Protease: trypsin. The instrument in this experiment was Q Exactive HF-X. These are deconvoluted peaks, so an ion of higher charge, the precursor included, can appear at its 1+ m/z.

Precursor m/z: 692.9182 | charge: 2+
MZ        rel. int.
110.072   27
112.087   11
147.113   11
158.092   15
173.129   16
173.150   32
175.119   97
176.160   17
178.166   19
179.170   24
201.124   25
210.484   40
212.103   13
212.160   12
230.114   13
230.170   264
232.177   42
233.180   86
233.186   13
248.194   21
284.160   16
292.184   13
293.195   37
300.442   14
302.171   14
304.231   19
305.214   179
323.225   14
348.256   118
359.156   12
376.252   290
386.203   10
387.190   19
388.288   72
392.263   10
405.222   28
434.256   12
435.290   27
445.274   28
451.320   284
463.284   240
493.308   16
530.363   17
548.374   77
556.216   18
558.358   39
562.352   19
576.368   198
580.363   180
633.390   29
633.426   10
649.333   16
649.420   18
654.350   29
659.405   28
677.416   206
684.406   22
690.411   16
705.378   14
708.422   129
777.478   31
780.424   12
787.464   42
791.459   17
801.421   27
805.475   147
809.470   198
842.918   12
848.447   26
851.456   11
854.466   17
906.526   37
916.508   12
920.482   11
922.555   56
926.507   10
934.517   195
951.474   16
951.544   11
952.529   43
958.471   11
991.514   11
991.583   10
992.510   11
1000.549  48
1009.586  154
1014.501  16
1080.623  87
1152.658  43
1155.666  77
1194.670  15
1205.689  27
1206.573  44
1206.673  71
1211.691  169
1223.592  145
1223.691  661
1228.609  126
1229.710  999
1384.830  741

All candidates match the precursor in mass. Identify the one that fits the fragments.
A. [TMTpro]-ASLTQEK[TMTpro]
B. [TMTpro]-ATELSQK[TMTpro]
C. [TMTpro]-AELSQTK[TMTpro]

Candidate A, [TMTpro]-ASLTQEK[TMTpro].

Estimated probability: 0.99
Ion assignments: y1 at 451.320, y2 at 580.363, y3 at 708.422, y4 at 809.470, y5 at 922.555, y6 at 1009.586, b1 at 376.252, b2 at 463.284, b3 at 576.368, b4 at 677.416, b5 at 805.475, b6 at 934.517, y2-H2O at 562.352, y3-H2O at 690.411, y4-H2O at 791.459, y6-H2O at 991.583, b2-H2O at 445.274, b3-H2O at 558.358, b4-H2O at 659.405, b5-H2O at 787.464, b6-H2O at 916.508, a1 at 348.256, a2 at 435.290, a3 at 548.374, a4 at 649.420, a5 at 777.478, a6 at 906.526, precursor-NH3^2 at 684.406, precursor at 1384.830, int(SLT-H2O) at 284.160, int(SLT) at 302.171, int(TQE) at 359.156, whole tag at 305.214